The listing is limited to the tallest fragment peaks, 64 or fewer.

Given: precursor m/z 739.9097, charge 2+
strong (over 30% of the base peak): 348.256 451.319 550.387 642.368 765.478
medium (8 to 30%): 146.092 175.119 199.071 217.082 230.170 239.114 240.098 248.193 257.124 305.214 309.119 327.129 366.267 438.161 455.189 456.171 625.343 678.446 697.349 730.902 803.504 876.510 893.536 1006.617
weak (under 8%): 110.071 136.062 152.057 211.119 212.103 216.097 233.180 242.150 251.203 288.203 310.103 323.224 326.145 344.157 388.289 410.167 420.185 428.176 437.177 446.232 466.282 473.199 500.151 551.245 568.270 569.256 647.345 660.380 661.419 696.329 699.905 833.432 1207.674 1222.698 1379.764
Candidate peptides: {"QQSELQSQVK[+304.2071]": "99%"}
PTMs: a TMTpro tag on K10
Molecular formula: C56[13C]7H108N16[15N]2O22
Bond coverage: 8 of 9
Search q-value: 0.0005
Source protein: Lasp-2 (Nebl, A6JM82)
Protein positions: 76-85
Observed mass: 1477.805 Da
Order not shown by the fragments: none
Assigned peaks: SE-H2O internal at 199.071, QS internal at 216.097, SE internal at 217.082, b2-H2O+ at 239.114, b2-NH3+ at 240.098, LQ internal at 242.150, b2+ at 257.124, tag ion at 305.214, b3-H2O+ at 326.145, b3-NH3+ at 327.129, b3+ at 344.157, y1+ at 451.319, b4-H2O+ at 455.189, b4-NH3+ at 456.171, b4+ at 473.199, y2+ at 550.387, b5-H2O+ at 568.270, b5-NH3+ at 569.256, y3-NH3+ at 661.419, y3+ at 678.446, b6-H2O+ at 696.329, precursor-H2O++ at 730.902, y4+ at 765.478, y5-NH3+ at 876.510, y5+ at 893.536, y6+ at 1006.617, y8+ at 1222.698

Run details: The sample derives from Rattus norvegicus. Recorded for this sample: material: hippocampus; time: aged (70 weeks old at start); extract: phosphopeptide enrichment; tmt mix: ethanol gavage and water gavage rats; fraction: 5. The protease here was trypsin. Spectra from Q Exactive HF.